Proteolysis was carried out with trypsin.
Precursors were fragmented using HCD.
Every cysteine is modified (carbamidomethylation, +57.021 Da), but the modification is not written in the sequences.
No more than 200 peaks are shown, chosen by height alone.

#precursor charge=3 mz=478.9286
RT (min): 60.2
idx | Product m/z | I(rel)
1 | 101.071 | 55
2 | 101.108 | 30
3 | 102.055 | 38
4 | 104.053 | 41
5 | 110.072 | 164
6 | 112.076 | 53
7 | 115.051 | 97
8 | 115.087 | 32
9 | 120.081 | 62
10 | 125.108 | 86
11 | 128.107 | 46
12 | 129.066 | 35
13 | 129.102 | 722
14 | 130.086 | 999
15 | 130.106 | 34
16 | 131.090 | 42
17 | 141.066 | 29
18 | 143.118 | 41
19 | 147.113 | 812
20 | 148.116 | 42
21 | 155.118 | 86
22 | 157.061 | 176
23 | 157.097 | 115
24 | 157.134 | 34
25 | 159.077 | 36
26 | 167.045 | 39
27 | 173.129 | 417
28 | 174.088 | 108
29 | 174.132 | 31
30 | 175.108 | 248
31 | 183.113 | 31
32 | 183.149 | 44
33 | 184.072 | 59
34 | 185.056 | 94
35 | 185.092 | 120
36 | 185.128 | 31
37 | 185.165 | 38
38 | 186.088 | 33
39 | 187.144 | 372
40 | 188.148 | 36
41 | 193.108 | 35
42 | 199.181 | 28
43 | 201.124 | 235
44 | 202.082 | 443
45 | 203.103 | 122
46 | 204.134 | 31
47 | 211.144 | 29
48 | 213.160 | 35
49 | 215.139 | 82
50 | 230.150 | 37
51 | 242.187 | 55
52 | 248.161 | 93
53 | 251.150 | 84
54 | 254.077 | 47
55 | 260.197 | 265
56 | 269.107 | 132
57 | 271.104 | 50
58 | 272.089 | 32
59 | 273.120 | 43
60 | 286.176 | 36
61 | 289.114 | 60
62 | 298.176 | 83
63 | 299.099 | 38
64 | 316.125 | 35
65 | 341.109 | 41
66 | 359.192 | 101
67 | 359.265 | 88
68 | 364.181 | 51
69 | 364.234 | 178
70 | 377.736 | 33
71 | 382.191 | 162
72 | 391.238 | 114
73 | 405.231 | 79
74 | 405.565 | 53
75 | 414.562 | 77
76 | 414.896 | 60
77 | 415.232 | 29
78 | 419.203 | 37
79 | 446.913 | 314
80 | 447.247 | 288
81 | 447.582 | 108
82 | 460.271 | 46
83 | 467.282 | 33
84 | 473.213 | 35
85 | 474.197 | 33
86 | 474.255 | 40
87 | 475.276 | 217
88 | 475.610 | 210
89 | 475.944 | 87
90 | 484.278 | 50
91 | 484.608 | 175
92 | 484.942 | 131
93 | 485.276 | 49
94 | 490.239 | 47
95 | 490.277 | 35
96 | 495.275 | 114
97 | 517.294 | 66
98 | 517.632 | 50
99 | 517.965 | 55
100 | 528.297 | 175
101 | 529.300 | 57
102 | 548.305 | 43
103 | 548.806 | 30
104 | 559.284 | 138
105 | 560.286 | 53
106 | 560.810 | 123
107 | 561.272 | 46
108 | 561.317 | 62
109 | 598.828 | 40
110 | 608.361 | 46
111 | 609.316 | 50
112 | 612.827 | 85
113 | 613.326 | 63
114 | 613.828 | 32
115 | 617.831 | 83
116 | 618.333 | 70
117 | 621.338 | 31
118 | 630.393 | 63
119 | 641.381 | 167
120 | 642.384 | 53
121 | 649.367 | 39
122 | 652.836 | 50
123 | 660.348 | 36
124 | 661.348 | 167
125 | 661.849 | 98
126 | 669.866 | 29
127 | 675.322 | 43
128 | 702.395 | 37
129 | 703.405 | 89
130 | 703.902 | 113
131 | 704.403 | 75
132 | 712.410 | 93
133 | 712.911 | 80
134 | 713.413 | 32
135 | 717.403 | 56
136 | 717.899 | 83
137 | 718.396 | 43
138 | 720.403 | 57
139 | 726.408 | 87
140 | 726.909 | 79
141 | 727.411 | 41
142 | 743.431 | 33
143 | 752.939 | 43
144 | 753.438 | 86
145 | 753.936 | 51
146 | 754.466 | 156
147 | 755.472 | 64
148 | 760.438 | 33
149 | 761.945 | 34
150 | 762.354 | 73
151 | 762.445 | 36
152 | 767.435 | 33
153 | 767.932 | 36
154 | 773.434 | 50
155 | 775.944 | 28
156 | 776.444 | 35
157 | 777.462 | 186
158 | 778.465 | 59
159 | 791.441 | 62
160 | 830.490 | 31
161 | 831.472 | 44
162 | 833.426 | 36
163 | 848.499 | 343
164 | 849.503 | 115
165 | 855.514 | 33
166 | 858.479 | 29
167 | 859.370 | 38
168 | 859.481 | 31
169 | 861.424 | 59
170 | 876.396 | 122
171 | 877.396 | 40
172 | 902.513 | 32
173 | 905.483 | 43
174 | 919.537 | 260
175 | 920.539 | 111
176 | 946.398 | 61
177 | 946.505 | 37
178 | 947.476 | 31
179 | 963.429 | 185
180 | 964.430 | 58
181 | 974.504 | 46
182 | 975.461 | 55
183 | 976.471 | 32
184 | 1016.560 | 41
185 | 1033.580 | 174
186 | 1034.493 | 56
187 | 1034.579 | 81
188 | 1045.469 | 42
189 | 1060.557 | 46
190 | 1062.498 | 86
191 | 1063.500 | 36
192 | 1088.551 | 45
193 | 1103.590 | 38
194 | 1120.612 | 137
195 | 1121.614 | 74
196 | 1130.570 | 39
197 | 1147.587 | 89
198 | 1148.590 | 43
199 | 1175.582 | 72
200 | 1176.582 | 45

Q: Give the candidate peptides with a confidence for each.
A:
- LSNSNAAFRDVLK (prob. 0.99)

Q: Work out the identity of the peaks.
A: 101.108 (imm K), 120.081 (imm F), 129.102 (y1-H2O), 130.086 (y1-NH3), 130.106 (y1-H2O isotope), 131.090 (y1-NH3 isotope), 147.113 (y1), 148.116 (y1 isotope), 173.129 (a2), 174.132 (a2 isotope), 183.113 (b2-H2O), 201.124 (b2), 242.187 (y2-H2O), 260.197 (y2), 271.104 (int SNS-H2O), 273.120 (int SNA), 289.114 (int SNS), 316.125 (int NSN), 359.265 (y3), 419.203 (int FRD), 460.271 (y8++), 490.239 (int AFRD), 517.294 (y9++), 560.810 (y10++), 561.317 (y10++ isotope), 609.316 (y11-NH3++), 617.831 (y11++), 618.333 (y11++ isotope), 630.393 (y5), 652.836 (y12-NH3++), 661.348 (y12++), 661.849 (y12++ isotope), 760.438 (y6-NH3), 777.462 (y6), 778.465 (y6 isotope), 830.490 (y7-H2O), 831.472 (y7-NH3), 848.499 (y7), 849.503 (y7 isotope), 902.513 (y8-NH3), 919.537 (y8), 920.539 (y8 isotope), 1016.560 (y9-NH3), 1033.580 (y9), 1034.579 (y9 isotope), 1103.590 (y10-NH3), 1120.612 (y10), 1121.614 (y10 isotope), 1147.587 (a11), 1148.590 (a11 isotope), 1175.582 (b11), 1176.582 (b11 isotope)